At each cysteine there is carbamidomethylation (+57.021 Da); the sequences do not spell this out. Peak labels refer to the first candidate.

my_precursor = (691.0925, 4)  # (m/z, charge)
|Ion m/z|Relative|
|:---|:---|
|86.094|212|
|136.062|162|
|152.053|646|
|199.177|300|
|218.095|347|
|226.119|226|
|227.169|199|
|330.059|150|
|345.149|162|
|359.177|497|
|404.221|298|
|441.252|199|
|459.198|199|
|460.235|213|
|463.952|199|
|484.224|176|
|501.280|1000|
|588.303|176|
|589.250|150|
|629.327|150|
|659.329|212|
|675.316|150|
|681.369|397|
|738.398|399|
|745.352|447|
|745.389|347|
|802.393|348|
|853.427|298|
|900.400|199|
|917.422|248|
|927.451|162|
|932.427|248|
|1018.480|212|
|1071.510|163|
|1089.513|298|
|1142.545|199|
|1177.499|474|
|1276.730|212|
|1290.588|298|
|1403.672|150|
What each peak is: 404.221 y(3); 501.280 y(4); 802.393 y(7); 917.422 y(8); 1018.480 y(9); 1089.513 y(10); 359.177 b(3); 659.329 b(7); 1177.499 b(12); 1290.588 b(13); 1403.672 b(14); 681.369 y(6)-CH4SO; 738.398 y(7)-CH4SO; 853.427 y(8)-CH4SO; 900.400 y(8)-NH3; 1071.510 y(10)-H2O; 1142.545 y(11)-H2O; 218.095 a(2); 226.119 PQ internal; 86.094 imm. L/I
Rank 1: NMITGAAQM(ox)DGAILVVAATDGPM(ox)PQTR (0.70); or NM(ox)ITGAAQMDGAILVVAATDGPM(ox)PQTR (0.20)
Same sequence; the site is what is uncertain.
Neutral mass: 2760.341 Da

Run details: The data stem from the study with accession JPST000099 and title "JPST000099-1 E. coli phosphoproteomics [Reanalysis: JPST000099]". The sample was taken from Escherichia coli. The sample: extract: phosphopeptide enrichment. The sample was digested using trypsin. The experiment used TripleTOF 5600 as its mass spectrometer.